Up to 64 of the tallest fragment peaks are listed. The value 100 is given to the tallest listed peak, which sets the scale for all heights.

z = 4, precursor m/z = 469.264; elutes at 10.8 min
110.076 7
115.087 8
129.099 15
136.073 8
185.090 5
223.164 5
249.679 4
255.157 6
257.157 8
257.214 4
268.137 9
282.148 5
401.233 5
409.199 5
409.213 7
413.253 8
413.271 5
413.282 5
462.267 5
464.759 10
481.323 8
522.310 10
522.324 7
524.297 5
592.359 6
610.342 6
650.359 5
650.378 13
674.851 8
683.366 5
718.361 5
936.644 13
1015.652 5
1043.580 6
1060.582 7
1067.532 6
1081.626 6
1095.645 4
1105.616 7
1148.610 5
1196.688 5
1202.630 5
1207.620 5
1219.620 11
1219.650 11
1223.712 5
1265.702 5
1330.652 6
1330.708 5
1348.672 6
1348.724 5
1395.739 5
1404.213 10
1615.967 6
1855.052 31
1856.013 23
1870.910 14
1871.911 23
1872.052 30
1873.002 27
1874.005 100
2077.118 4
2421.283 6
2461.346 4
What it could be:
* QRKLEAARAAEQLRAY: 99%
Mods: none
Theoretical neutral mass: 1873.0282 Da
Bonds covered: 8 of 15
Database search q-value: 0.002
Species: Homo sapiens
Observed mass: 1873.027 Da
Peak labels:
  136.073 imm Y
  255.157 b4-NH3++
  268.137 b2-NH3
  409.213 y3
  413.253 b3
  464.759 p-H2O++++
  522.310 y4
  610.342 y11++
  650.359 y5
  674.851 y12++
  1060.582 y9-NH3
  1095.645 b10
  1148.610 y10
  1202.630 y11-NH3
  1207.620 b11-NH3
  1219.650 y11
  1330.708 y12-H2O
  1348.672 y12
  1874.005 p

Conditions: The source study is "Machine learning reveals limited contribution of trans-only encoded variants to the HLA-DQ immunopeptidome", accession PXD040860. Biological source: Homo sapiens. Protease: none. Which instrument? TripleTOF 5600.